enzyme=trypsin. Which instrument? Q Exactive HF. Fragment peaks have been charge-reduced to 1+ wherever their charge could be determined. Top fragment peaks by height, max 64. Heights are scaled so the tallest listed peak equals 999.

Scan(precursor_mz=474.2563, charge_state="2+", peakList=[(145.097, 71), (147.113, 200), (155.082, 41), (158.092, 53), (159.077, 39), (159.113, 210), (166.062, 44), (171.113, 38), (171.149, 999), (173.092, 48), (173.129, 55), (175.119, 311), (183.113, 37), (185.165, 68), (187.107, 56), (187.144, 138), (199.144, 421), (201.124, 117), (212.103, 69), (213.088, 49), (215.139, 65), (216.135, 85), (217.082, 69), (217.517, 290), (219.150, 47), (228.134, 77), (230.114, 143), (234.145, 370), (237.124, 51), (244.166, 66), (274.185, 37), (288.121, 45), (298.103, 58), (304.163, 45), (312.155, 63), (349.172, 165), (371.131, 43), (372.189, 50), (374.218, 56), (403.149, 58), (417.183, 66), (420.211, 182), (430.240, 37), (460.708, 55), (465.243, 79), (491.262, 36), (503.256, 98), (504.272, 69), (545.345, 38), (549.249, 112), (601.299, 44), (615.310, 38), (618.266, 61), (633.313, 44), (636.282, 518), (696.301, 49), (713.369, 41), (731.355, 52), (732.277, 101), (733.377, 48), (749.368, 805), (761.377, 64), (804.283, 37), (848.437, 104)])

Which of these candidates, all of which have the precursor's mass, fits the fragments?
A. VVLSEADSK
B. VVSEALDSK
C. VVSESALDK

A

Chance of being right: 99%
Fragment annotation: y1 at 147.113, y2 at 234.145, y3 at 349.172, y4 at 420.211, y5 at 549.249, y6 at 636.282, y7 at 749.368, y8 at 848.437, b2 at 199.144, y2-H2O at 216.135, y7-H2O at 731.355, a2 at 171.149, int(LS-CO) at 173.129, int(LS-H2O) at 183.113, int(LS) at 201.124, int(SE) at 217.082, int(SEA) at 288.121, int(SEAD) at 403.149